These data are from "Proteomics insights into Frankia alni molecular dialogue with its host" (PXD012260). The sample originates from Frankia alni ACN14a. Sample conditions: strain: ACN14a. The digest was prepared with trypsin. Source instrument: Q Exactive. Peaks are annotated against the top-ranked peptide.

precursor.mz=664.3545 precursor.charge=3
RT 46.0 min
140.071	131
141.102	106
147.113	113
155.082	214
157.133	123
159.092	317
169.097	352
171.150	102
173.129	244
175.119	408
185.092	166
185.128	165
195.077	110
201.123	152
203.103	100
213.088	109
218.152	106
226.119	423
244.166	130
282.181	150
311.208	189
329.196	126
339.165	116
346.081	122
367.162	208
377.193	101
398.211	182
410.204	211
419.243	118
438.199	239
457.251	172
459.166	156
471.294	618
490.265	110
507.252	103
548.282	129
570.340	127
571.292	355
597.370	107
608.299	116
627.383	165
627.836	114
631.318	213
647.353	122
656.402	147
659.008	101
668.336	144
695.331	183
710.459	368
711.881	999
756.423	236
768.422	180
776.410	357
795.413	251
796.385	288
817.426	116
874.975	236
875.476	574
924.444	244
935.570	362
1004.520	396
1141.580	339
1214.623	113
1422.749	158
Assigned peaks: y1 = 175.119; a2 = 203.103; b2-H2O = 213.088; int GPA = 226.119; int PAL = 282.181; b4-H2O = 367.162; int PAIH = 419.243; b5-H2O = 438.199; int PAIHE = 548.282; y10²⁺ = 571.292; y11²⁺ = 627.836; int PAIHEV = 647.353; y13²⁺ = 711.881; y14²⁺ = 768.422; y7 = 776.410; y8 = 875.476; y9 = 1004.520; y10 = 1141.580; y13 = 1422.749
Best hit: ETGPALPAIHEVGC(+57.02)TAVLR (confidence 0.90)
Formula: C86H143N25O27S | Precursor error: +5.6 ppm | Explained intensity: 40% | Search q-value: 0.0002 | From protein: Endopeptidase (FRAAL2215, Q0RNM2) | Location: 57-75 | Protein's organism: Frankia alni | Observed mass: 1990.042 Da | Residues whose order the peaks leave open: E1-A5, P7-A8, G13-L18